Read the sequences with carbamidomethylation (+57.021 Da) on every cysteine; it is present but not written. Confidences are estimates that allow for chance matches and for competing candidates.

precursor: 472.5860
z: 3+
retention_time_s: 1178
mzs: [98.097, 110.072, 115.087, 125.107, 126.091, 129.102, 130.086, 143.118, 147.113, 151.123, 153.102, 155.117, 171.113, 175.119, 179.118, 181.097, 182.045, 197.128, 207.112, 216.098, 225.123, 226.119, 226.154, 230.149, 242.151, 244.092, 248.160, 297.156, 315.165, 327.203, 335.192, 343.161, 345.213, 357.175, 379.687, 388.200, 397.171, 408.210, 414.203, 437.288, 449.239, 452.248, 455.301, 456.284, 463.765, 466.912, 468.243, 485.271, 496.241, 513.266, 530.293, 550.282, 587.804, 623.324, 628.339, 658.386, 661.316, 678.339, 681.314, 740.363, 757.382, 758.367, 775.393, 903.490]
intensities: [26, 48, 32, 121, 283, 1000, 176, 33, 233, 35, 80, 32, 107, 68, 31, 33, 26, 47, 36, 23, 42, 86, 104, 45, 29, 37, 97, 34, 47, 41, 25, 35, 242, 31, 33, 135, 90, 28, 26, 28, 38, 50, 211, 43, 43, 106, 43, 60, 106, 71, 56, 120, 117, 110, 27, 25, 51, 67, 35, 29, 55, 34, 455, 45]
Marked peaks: 147.113: y1 +K, 248.160: y2 +T, 335.192: y3 +S, 449.239: y4 +N, 225.123: y4++, 550.282: y5 +T, 678.339: y6 +Q, 775.393: y7 +P, 388.200: y7++, 903.490: y8 +K, 452.248: y8++, 530.293: y10++ +GV, 587.804: y11++ +D, 623.324: y12++ +A, 171.113: b1 +[+42.0106]-K, 242.151: b2 +A, 357.175: b3 +D, 513.266: b5 +GV, 129.102: y1-H2O, 130.086: y1-NH3, 230.149: y2-H2O, 661.316: y6-NH3, 757.382: y7-H2O, 758.367: y7-NH3, 379.687: y7-NH3++, 397.171: b4-NH3, 496.241: b5-NH3, 143.118: a1, 485.271: a5, 466.912: precursor-NH3+++, 216.098: internal TN, 226.119: internal PQ, 226.154: internal KP, 244.092: internal ADG, 343.161: internal ADGV
Best candidate: [+42.0106]-KADGVKPQTNSTK, very likely, 90%
PTMs: acetylation on the N-terminus
Formula: C59H102N18O22
Error: -3.8 ppm
Share of listed intensity explained: 68%
Bonds covered: 11 of 12
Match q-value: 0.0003

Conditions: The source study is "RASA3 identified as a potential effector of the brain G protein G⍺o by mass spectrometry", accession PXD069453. The sample analysed here came from Mus musculus. Sample conditions: material: whole brain lysate immunoprecipitate; treatment: anti-Gαo IP, GTPγS; dose: 100 µM nucleotide; extract: gel plug in-gel tryptic digest. The proteins had been digested by trypsin. Mass spectrometer Q Exactive Plus, fragmentation HCD.